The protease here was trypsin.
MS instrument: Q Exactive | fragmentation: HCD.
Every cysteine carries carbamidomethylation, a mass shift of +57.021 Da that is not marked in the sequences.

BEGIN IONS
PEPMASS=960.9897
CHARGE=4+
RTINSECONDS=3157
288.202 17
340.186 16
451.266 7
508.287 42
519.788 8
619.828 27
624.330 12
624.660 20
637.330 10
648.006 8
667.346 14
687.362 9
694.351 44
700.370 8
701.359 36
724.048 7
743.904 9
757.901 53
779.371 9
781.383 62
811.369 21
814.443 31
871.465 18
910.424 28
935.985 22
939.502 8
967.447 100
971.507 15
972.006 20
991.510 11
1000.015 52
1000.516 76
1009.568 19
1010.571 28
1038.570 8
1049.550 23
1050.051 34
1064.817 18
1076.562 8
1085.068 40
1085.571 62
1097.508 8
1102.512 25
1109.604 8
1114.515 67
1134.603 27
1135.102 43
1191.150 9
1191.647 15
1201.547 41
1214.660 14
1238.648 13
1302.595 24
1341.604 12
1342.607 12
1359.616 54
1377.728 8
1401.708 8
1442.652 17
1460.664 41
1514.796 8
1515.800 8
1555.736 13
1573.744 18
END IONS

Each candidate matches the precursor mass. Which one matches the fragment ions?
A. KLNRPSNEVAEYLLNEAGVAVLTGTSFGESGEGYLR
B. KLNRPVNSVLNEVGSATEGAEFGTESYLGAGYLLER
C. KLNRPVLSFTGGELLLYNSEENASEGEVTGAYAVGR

Candidate A: KLNRPSNEVAEYLLNEAGVAVLTGTSFGESGEGYLR.

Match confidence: high, 99%
Labelled peaks: 288.202 -> y2; 451.266 -> y3; 508.287 -> y4; 637.330 -> y5; 694.351 -> y6; 781.383 -> y7; 910.424 -> y8; 967.447 -> y9; 1114.515 -> y10; 1201.547 -> y11; 1302.595 -> y12; 1359.616 -> y13; 1460.664 -> y14; 1573.744 -> y15; 939.502 -> b8; 1038.570 -> b9; 519.788 -> b9 2+; 1109.604 -> b10; 1238.648 -> b11; 619.828 -> b11 2+; 1401.708 -> b12; 701.359 -> b12 2+; 1514.796 -> b13; 757.901 -> b13 2+; 814.443 -> b14 2+; 871.465 -> b15 2+; 935.985 -> b16 2+; 624.330 -> b16 3+; 971.507 -> b17 2+; 648.006 -> b17 3+; 1000.015 -> b18 2+; 1049.550 -> b19 2+; 1085.068 -> b20 2+; 1134.603 -> b21 2+; 1191.150 -> b22 2+; 1341.604 -> y13-H2O; 1442.652 -> y14-H2O; 1555.736 -> y15-H2O; 991.510 -> b18-NH3 2+; 1076.562 -> b20-NH3 2+; 1010.571 -> a9; 624.660 -> b16 3+ isotope; 972.006 -> b17 2+ isotope; 1000.516 -> b18 2+ isotope; 1050.051 -> b19 2+ isotope; 1085.571 -> b20 2+ isotope; 1135.102 -> b21 2+ isotope; 1191.647 -> b22 2+ isotope; 1342.607 -> y13-H2O isotope; 1515.800 -> b13 isotope